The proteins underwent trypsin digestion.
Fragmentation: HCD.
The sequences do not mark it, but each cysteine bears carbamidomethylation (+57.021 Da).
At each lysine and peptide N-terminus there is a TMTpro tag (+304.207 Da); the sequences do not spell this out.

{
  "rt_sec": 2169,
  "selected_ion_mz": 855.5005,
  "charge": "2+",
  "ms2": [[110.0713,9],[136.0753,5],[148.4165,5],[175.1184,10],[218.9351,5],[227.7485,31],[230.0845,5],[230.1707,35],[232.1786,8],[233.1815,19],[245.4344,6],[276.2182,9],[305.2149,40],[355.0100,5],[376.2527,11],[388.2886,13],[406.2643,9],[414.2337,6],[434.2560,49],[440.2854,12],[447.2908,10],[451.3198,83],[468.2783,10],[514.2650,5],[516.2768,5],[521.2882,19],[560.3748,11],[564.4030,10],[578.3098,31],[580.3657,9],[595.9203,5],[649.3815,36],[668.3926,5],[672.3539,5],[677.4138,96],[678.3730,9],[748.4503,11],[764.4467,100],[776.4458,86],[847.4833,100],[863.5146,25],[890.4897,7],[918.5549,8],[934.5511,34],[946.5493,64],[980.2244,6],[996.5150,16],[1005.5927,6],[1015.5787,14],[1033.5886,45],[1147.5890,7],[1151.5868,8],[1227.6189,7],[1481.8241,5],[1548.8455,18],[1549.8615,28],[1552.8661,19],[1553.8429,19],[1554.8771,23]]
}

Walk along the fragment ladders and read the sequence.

The precursor ion (m/z 855.5005, charge 2+) has a neutral mass of 1708.986 Da.

y ions read from the C-terminal end; the starting point is water plus a proton (19.018):
y1 451.3198: +432.3020 = K(+304.21)
y2 580.3657: +129.0459 = E
y3 677.4138: +97.0481 = P
y4 764.4467: +87.0329 = S
y5 863.5146: +99.0679 = V
y6 934.5511: +71.0365 = A
From the last y ion to the whole peptide (MH+): 775.44 = a gap (residues unknown)

In the b series, reading runs from the N-terminus and begins at a proton (1.007):
b1 434.2560: +433.2487 = E with the terminal +304.21
b2 521.2882: +87.0322 = S
b3 578.3098: +57.0216 = G
b5 776.4458: +198.1360 = tentatively V + V
b6 847.4833: +71.0375 = A
b7 946.5493: +99.0660 = V
b8 1033.5886: +87.0393 = S
Step from the final b ion to the whole peptide (MH+ - H2O): 658.39 = a gap (residues unknown)

Reading, N- to C-terminus: ESG<198.1360>AVSPEK (unresolved stretches are given as masses).

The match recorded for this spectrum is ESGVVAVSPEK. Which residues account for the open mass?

198.1360 Da is VV, whose residues add up to 198.137.
Its calculated mass is 1708.986 Da, and the precursor gives 1708.986.

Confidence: 99%
Peak assignments: 305.2149 (cleaved tag) | 406.2643 (a(1)) | 434.2560 (b(1)) | 451.3198 (y(1)) | 521.2882 (b(2)) | 578.3098 (b(3)) | 580.3657 (y(2)) | 677.4138 (y(3)) | 748.4503 (a(5)) | 764.4467 (y(4)) | 776.4458 (b(5)) | 847.4833 (b(6)) | 863.5146 (y(5)) | 918.5549 (a(7)) | 934.5511 (y(6)) | 946.5493 (b(7)) | 1005.5927 (a(8)) | 1015.5787 (b(8)-H2O) | 1033.5886 (b(8))